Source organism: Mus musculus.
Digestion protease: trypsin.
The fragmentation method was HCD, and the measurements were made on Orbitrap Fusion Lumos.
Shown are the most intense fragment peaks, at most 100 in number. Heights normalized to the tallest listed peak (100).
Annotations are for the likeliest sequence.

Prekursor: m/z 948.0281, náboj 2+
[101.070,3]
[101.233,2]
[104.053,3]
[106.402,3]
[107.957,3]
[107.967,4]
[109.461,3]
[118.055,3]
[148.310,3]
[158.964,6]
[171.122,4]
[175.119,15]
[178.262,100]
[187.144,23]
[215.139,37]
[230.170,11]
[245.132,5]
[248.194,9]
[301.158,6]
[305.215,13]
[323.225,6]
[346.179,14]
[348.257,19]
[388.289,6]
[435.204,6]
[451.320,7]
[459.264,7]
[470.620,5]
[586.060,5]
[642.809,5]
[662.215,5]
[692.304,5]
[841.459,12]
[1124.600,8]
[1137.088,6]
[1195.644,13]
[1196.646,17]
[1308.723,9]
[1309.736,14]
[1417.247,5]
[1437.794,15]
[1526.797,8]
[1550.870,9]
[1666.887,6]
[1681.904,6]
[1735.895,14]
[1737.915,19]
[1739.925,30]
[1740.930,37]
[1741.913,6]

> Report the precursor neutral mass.
Evaluating 2 × (m/z − 1.00728) gives 1894.042 Da.

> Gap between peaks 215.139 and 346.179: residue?
Gap of 131.040 observed, consistent with residue mass 131.040 for methionine (M).

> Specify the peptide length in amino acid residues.
A total of 13 residues.

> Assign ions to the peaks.
175.119,y1
435.204,y3
692.304,y5
1124.600,y6
1195.644,y7
1308.723,y8
215.139,b2
346.179,b3
459.264,b4
187.144,a2
101.070,immonium Q
104.053,immonium M
305.215,cleaved tag
1196.646,y7 13C

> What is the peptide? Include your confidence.
TLMLQIAK(tmtpro)QEMER - almost certain

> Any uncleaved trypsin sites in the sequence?
After K8; 1 in total.

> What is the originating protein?
Troponin I, cardiac muscle (Tnni3, P48787), residues 52 to 64.